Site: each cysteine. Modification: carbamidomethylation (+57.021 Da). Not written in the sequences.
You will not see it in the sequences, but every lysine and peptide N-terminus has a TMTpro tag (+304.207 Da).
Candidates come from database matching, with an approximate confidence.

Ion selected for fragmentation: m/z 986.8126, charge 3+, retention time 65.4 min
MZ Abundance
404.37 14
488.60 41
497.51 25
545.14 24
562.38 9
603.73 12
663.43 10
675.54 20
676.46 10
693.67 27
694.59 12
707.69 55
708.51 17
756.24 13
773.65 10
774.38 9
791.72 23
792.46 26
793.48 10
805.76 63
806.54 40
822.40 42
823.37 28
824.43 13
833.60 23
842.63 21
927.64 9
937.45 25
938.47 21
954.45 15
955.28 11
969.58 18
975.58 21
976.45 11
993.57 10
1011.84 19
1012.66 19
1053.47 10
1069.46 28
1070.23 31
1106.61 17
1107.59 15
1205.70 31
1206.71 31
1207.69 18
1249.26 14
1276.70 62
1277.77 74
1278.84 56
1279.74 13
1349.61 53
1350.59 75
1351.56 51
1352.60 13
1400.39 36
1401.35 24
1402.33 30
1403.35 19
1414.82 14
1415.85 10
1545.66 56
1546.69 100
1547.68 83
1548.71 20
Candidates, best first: {"VSATENSLVAHPVPAEDDTCNSQGR": "near certain"}
Elemental formula: C115[13C]7H197N35[15N]2O46S
Theoretical neutral mass: 2957.4110 Da
Error: +1.7 ppm
Intensity explained: 36%
Bonds covered: 14 of 24
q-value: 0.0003
Neutral mass: 2957.416 Da
Order not shown by the fragments: S2-A3, N6-S7, P14-E16, T19-R25
What each peak is:
b1 404.37
b3 562.38
b4 663.43
y12++ 675.54
b11++ 707.69
b12++ 756.24
y14++ 773.65
b5-H2O 774.38
b5 792.46
b5 isotope 793.48
b13++ 805.76
y7 822.40
y7 isotope 823.37
y8 937.45
b16++ 954.45
b7 993.57
b17++ 1011.84
b18++ 1069.46
b8 1106.61
b8 isotope 1107.59
b9 1205.70
b10 1276.70
y12 1349.61
y14 1545.66

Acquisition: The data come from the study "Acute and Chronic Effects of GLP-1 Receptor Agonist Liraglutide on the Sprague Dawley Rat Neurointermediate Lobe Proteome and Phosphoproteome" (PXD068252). Sample organism: Rattus norvegicus. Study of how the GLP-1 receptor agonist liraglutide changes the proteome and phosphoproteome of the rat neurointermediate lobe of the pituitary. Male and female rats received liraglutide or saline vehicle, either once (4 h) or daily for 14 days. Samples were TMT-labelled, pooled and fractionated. Trypsin digestion, TMTpro 16-plex labelling, high pH reversed-phase fractionation (20 fractions), optional TiO2/FeNTA phosphopeptide enrichment, nano-LC-MS/MS on Orbitrap Fusion Lumos. Sample details: material: neurointermediate lobe of pituitary; strain: Sprague Dawley; fraction: 12. Peptides were generated by digestion with trypsin. The fragmentation method was CID, and the measurements were made on Orbitrap Fusion Lumos. Fragment masses are of low resolution, good to about 0.5 m/z.